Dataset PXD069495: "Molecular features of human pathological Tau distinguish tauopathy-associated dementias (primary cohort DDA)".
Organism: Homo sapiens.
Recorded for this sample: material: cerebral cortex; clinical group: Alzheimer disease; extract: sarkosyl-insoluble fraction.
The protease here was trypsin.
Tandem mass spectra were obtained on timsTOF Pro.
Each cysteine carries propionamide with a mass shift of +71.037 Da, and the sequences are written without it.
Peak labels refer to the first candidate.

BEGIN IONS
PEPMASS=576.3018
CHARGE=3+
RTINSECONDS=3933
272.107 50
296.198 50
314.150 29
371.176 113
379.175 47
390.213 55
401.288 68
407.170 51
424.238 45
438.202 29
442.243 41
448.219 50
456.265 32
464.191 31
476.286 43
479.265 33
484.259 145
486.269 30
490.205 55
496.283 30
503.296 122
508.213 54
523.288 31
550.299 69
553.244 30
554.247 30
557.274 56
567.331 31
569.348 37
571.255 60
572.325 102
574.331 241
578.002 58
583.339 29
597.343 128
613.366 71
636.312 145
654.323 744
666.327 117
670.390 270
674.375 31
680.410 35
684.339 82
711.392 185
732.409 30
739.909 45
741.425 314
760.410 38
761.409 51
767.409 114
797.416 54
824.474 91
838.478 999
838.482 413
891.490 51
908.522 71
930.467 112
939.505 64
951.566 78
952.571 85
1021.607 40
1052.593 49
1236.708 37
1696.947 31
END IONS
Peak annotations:
- 371.176: internal PCV
- 407.170: internal PDGH
- 424.238: y4-H2O
- 442.243: y4
- 484.259: internal PCVL
- 508.213: internal PDGHT
- 553.244: b5-H2O
- 557.274: y5
- 571.255: b5
- 597.343: internal PCVLI
- 636.312: y6-H2O
- 654.323: y6
- 666.327: b6-H2O
- 684.339: b6
- 760.410: internal PCVLIY
- 767.409: y7
- 797.416: b7
- 930.467: y8
Candidate: EAPCVLIYIPDGHTK
Conf.: near certain, 99%
Modifications: only the fixed ones
Formula: C78H123N19O23S
Theoretical neutral mass: 1725.8760 Da
Precursor mass error: +4.4 ppm
Explained intensity: 32%
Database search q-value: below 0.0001
Protein match: Bifunctional glutamate/proline--tRNA ligase (EPRS1, P07814)
Location: 694-708
Species: Homo sapiens
Observed mass: 1725.884 Da